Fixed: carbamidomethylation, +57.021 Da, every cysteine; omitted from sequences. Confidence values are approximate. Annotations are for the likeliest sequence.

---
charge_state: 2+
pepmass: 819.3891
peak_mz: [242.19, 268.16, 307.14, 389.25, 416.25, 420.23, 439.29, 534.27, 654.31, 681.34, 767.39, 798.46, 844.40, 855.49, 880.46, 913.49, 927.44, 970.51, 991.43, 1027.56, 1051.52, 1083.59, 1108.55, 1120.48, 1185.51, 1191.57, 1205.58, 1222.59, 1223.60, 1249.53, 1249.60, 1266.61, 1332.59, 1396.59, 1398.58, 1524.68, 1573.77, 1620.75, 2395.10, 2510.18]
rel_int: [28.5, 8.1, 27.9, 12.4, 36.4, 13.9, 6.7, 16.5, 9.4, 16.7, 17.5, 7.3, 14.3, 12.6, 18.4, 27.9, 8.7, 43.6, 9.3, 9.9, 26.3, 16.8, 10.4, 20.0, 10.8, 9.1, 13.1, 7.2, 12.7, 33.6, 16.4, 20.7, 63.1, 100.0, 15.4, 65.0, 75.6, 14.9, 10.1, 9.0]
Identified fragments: 1396.59 (y10) | 1524.68 (y11) | 1332.59 (y10-CH4SO) | 1249.53 (y9) | 242.19 (b2) | 307.14 (y2) | 1120.48 (y8) | 681.34 (y5) | 534.27 (y4) | 844.40 (y6) | 420.23 (y3) | 389.25 (b3) | 991.43 (y7) | 927.44 (y7-CH4SO)
Proposed sequence: IKFEEM(ox)YFNLCK (99%)
Mods: oxidation on M6
Chemical formula: C75H112N16O21S2
Theoretical neutral mass: 1636.7629 Da
Error: +0.4 ppm
Measured neutral mass: 1636.764 Da

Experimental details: The sample was taken from Flavobacterium johnsoniae. Protein cleavage by trypsin. Spectrometer: Q Exactive Plus. Multiply charged fragments may be listed at their singly charged m/z, since the data were charge-deconvoluted.